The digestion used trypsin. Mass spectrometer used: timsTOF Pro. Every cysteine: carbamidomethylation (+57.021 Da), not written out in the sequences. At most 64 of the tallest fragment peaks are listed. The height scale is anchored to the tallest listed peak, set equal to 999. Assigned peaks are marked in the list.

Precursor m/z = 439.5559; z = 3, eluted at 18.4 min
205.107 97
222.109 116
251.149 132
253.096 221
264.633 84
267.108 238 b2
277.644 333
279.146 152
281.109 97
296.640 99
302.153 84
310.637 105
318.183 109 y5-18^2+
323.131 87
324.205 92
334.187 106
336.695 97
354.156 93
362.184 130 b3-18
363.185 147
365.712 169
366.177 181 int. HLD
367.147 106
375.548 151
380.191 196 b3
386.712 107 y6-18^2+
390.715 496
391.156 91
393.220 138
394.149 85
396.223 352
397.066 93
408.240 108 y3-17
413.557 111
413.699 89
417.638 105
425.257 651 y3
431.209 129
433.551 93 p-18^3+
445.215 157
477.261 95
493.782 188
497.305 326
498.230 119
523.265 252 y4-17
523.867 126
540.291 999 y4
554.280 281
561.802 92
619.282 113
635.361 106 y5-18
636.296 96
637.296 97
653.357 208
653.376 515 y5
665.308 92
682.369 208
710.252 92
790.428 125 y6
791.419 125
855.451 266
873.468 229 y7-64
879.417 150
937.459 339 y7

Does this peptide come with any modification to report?
Yes, this peptide has oxidation on M4.

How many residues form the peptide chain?
10 residues.

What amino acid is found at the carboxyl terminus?
R, arginine.

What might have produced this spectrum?
EHLM[+15.9949]HLDHLR (99%)

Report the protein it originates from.
Protein translocase subunit SecA (secA, B8H392), residues 788 to 797.

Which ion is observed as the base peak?
m/z 540.291 is y4: the last 4 residues (DHLR), charge 1+.

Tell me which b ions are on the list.
b2 and b3.

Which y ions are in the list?
y3, y4, y5, y6 and y7.